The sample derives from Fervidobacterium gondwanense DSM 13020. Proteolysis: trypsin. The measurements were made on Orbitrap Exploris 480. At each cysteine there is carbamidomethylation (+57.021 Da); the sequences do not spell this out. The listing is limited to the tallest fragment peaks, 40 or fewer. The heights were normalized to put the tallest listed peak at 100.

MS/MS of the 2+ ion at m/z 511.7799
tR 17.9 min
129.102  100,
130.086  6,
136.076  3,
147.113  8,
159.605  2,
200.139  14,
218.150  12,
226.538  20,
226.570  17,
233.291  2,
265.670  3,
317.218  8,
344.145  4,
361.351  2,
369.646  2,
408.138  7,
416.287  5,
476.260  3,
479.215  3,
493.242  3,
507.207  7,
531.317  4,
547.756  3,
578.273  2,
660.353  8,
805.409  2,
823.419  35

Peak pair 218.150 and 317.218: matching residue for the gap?
For a gap of 99.068, the match is valine (V), with residue mass 99.068.

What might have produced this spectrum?
1. AKYEDVVAK [99%]

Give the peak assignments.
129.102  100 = y1-H2O,
130.086  6 = y1-NH3,
136.076  3 = Y immonium,
147.113  8 = y1,
159.605  2 = unassigned,
200.139  14 = b2,
218.150  12 = y2,
226.538  20 = unassigned,
226.570  17 = unassigned,
233.291  2 = unassigned,
265.670  3 = unassigned,
317.218  8 = y3,
344.145  4 = int. EDV,
361.351  2 = unassigned,
369.646  2 = unassigned,
408.138  7 = int. YED,
416.287  5 = y4,
476.260  3 = y8^2,
479.215  3 = unassigned,
493.242  3 = unassigned,
507.207  7 = int. YEDV,
531.317  4 = y5,
547.756  3 = unassigned,
578.273  2 = unassigned,
660.353  8 = y6,
805.409  2 = b7,
823.419  35 = y7